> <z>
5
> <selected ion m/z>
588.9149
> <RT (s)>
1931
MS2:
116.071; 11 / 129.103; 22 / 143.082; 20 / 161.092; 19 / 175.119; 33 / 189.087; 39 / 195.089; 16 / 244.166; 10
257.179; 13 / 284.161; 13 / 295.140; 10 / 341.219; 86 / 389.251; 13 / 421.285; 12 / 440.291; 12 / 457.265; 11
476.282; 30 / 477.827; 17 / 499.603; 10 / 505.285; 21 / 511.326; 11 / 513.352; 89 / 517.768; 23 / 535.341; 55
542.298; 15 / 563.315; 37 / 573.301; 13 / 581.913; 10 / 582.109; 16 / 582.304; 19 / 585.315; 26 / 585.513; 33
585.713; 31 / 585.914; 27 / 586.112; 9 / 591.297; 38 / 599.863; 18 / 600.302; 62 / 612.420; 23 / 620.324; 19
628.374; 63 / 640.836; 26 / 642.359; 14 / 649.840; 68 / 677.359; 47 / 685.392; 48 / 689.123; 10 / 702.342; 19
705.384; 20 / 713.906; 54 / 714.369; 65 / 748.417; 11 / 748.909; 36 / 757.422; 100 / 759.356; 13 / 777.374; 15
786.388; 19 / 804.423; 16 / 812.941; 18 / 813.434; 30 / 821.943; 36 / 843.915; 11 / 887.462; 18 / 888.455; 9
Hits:
1. STIDREGKPGGTVESGNGEDLTKVPLKR, 0.99
Modified residues: none
Elemental formula: C123H210N38O45
Precursor mass error: +2.3 ppm
Matched intensity: 65%
Backbone bonds with an ion: 17 of 27
Residues whose order the peaks leave open: S1-T2, I3-R5, G7-K8, P9-T12, T22-K23, P25-K27
Annotated peaks:
- 175.119: y1
- 513.352: y4
- 257.179: y4(2+)
- 612.420: y5
- 421.285: y7(2+)
- 477.827: y8(2+)
- 535.341: y9(2+)
- 599.863: y10(2+)
- 628.374: y11(2+)
- 685.392: y12(2+)
- 457.265: y12(3+)
- 713.906: y13(2+)
- 757.422: y14(2+)
- 505.285: y14(3+)
- 821.943: y15(2+)
- 189.087: b2
- 573.301: b5
- 702.342: b6
- 887.462: b8
- 600.302: b12(2+)
- 649.840: b13(2+)
- 786.388: b16(2+)
- 748.417: y14-H2O(2+)
- 748.909: y14-NH3(2+)
- 812.941: y15-H2O(2+)
- 813.434: y15-NH3(2+)
- 284.161: b3-H2O
- 591.297: b12-H2O(2+)
- 640.836: b13-H2O(2+)
- 161.092: a2
- 585.315: parent-H2O(5+)
- 585.513: parent-NH3(5+)
- 585.713: parent-NH3(5+) 13C
- 585.914: parent-NH3(5+) 13C2
- 586.112: parent-NH3(5+) 13C3

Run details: Sample from Homo sapiens. The experiment used HCD for fragmentation.